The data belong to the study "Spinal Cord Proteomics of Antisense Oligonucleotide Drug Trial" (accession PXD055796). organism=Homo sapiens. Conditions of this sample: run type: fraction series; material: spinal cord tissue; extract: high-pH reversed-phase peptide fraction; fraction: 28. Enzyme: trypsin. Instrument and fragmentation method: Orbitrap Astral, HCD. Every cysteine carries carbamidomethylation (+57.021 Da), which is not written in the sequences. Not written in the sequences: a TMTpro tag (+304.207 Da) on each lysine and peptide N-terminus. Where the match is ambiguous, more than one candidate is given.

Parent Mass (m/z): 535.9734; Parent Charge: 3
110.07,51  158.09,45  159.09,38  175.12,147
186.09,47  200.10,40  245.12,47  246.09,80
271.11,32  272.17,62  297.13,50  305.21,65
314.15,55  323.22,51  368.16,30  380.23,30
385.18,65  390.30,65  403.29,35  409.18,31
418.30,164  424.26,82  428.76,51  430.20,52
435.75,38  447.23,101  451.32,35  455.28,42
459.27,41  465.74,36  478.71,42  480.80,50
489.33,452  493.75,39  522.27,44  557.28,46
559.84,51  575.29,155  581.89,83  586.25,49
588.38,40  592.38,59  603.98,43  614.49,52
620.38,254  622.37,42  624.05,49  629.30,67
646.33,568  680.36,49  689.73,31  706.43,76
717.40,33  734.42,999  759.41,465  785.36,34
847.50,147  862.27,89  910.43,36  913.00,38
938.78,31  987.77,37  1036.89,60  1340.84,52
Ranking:
* LAMNILAQNASR | 0.99
Error: -0.6 ppm
Share of listed intensity explained: 70%
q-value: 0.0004
Order taken from the database: N9-S11
Fragment matches:
- y(1)+, 175.12
- y(4)+, 447.23
- y(5)+, 575.29
- y(6)+, 646.33
- y(7)+, 759.41
- b(1)+, 418.30
- b(2)+, 489.33
- b(3)+, 620.38
- b(4)+, 734.42
- b(5)+, 847.50
- y(1)-NH3+, 158.09
- y(2)-NH3+, 245.12
- y(4)-NH3+, 430.20
- y(5)-H2O+, 557.28
- y(6)-NH3+, 629.30
- b(4)-NH3+, 717.40
- a(1)+, 390.30
- a(3)+, 592.38
- a(4)+, 706.43
- internal NA, 186.09
- internal AQ, 200.10
- internal MN, 246.09
- internal AQNA, 385.18
- tag ion, 305.21